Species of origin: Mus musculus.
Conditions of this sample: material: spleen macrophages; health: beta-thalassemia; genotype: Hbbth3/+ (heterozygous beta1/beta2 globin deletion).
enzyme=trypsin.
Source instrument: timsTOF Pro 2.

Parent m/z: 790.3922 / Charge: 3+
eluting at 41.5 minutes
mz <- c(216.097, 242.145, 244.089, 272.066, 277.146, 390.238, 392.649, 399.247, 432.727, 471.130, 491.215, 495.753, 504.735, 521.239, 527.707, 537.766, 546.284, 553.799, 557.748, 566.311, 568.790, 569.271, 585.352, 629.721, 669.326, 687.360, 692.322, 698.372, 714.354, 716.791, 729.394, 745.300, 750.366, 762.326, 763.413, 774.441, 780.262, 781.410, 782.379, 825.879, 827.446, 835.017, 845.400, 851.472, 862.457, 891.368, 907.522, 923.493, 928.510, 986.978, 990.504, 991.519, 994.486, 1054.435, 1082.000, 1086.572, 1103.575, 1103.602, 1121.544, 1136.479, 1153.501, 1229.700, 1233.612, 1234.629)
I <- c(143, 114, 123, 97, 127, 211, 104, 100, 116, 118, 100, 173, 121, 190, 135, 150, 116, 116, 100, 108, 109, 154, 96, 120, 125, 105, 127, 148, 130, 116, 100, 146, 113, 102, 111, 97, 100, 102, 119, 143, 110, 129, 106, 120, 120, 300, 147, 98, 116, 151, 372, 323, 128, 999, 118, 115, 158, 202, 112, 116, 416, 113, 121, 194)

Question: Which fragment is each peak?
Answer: 390.238 b3+ | 745.300 y6-NH3+ | 762.326 y6+ | 845.400 y14-NH3++ | 862.457 b7+ | 891.368 y7+ | 990.504 b8+ | 1054.435 y8+ | 1086.572 b9-NH3+ | 1103.575 y18++ | 1103.602 b9+ | 1136.479 y9-NH3+ | 1153.501 y9+

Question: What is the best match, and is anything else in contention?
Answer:
1. YLLLC(cam)QAQLLVYENEDEQK (99%)

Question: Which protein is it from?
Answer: Pleckstrin homology domain-containing family O member 2 (Plekho2, Q8K124), residues 40 to 58.

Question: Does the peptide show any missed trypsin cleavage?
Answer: None were missed.

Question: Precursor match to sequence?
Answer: The m/z should be 790.3946 in theory, so the error is -3.1 ppm.